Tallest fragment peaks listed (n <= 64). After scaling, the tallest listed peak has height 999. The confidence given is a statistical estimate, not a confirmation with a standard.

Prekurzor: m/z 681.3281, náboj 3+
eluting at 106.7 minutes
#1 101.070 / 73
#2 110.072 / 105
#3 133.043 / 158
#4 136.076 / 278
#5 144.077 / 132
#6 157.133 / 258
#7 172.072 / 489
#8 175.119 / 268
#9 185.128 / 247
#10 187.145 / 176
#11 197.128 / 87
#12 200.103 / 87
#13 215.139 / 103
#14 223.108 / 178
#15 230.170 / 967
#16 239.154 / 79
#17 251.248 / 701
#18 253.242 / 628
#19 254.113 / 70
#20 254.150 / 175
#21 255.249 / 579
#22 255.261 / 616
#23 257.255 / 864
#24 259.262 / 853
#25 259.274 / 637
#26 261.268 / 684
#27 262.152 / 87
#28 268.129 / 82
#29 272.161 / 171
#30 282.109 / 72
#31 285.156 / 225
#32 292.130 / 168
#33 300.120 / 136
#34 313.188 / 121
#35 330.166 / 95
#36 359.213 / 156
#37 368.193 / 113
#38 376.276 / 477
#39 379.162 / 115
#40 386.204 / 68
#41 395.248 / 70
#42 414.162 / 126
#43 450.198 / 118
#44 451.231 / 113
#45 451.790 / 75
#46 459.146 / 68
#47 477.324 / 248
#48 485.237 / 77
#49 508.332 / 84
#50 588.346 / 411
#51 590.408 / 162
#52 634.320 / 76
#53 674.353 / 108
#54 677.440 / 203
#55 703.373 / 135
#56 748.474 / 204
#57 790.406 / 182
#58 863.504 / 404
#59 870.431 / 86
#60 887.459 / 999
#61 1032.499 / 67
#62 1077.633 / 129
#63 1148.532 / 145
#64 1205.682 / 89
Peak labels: y1 +R 175.119; y2 +S 262.152; y5 +NVL 588.346; y6 +D 703.373; y7 +S 790.406; y8 +P 887.459; y10 +TC[+57.0215] 1148.532; b2 +IA 185.128; b3 +S 272.161; b6 +YQA 634.320; y8-NH3 870.431; b3-H2O 254.150; a2 157.133; internal PSD-H2O 282.109; internal PSD 300.120; internal QAL 313.188; internal SYQ 379.162; internal PSDN 414.162; internal ASYQ 450.198; imm(Q) 101.070; imm(C(cam)) 133.043; imm(Y) 136.076
Match: IASYQALM[+15.9949]TC[+57.0215]PSDNVLSR, near certain
Modifications: oxidation on M8 and carbamidomethylation on C10 | Chemical formula: C85H140N24O30S2 | Calculated mass: 2040.9609 Da | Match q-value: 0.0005 | Neutral mass: 2040.962 Da | Residues the ladder does not order: I1-A2, Y4-A6, L7-M8, T9-C10, N14-L16

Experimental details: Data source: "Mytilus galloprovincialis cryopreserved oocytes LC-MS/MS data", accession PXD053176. The sample comes from Mytilus galloprovincialis. Recorded for this sample: material: oocytes; multiplexed conditions: seawater control, DMSO 1.5 M, ethylene glycol 1.5 M, each cryoprotectant with flash freezing or monitored slow freezing; fraction: 4. Proteolytic enzyme: trypsin. Run on LTQ Orbitrap Elite.